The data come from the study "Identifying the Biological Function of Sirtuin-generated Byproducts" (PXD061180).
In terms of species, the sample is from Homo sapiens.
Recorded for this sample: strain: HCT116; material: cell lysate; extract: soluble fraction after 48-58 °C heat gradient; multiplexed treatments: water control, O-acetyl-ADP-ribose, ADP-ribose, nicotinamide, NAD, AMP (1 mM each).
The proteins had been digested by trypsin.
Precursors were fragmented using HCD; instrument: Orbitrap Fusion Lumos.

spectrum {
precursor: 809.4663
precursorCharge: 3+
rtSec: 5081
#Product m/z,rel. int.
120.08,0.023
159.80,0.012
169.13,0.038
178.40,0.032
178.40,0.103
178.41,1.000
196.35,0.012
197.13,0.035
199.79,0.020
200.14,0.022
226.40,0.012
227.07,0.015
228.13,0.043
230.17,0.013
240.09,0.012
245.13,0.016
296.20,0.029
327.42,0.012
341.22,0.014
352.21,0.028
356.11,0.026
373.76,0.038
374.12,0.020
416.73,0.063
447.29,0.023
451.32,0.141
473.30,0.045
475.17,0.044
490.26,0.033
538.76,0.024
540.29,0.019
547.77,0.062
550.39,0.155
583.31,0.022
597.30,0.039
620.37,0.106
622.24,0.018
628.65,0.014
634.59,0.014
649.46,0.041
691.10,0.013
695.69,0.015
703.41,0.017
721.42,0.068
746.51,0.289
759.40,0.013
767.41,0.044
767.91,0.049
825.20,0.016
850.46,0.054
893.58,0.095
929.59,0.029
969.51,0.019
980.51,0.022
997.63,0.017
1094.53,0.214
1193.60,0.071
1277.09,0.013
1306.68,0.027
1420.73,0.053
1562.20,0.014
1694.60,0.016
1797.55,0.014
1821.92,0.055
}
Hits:
#1 [+304.2071]-PAFTEEDVLNIFPVVK[+304.2071] - secure, 99%
Calculated mass: 2425.3754 Da
Explained intensity: 43%
Backbone bonds with an ion: 13 of 15
Source protein: Clustered mitochondria protein homolog (CLUH, O75153)
Protein's organism: Homo sapiens
Measured neutral mass: 2425.377 Da
Residues the ladder does not order: P1-A2, E6-D7
Labelled peaks:
mz,ion
120.08,immonium F
296.20,internal PVV
341.22,internal LNI
356.11,internal EED-H2O
373.76,y4 2+
374.12,internal EED
447.29,y5 2+
451.32,y1
473.30,b2
475.17,internal TEED
550.39,y2
620.37,b3
649.46,y3
703.41,b4-H2O
721.42,b4
746.51,y4
850.46,b5
893.58,y5
1094.53,b7
1193.60,b8
1306.68,b9
1420.73,b10